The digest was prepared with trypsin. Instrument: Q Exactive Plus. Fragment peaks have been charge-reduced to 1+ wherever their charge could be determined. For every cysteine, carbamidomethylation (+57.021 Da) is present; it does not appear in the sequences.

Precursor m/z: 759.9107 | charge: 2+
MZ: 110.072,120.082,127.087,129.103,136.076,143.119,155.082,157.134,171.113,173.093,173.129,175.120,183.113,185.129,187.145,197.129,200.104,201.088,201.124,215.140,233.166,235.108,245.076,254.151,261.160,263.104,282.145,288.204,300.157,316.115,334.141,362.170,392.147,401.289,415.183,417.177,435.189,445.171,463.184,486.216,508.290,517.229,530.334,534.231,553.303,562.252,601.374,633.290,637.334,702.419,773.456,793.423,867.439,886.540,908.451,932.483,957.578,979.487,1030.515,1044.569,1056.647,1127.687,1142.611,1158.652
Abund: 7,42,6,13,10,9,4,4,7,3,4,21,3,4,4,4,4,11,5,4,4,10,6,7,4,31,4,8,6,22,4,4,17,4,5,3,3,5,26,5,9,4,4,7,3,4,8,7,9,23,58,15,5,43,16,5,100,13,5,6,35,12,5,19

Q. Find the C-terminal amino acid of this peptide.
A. Arginine, written R.

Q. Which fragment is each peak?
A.
- 175.120: y1
- 288.204: y2
- 401.289: y3
- 530.334: y4
- 601.374: y5
- 702.419: y6
- 773.456: y7
- 886.540: y8
- 957.578: y9
- 1056.647: y10
- 1127.687: y11
- 263.104: b2
- 392.147: b3
- 463.184: b4
- 562.252: b5
- 633.290: b6
- 445.171: b4-H2O
- 235.108: a2
- 435.189: a4
- 143.119: int AV-CO
- 155.082: int AT-H2O
- 157.134: int AI-CO
- 171.113: int AV
- 173.093: int AT
- 185.129: int AI
- 201.088: int EA
- 245.076: int DE
- 282.145: int EAV-H2O
- 300.157: int EAV
- 316.115: int DEA
- 415.183: int DEAV
- 120.082: imm. F

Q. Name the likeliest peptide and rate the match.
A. FDEAVAIATAELLR
Confidence in the match: 99%
Runners-up: none close

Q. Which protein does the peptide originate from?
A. ATP-dependent helicase (TUM16652_29240, A0ABD0BVY0), residues 196 to 209; it is shared, with other genes numbering 5.

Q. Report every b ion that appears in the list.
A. b2, b3, b4, b5 and b6.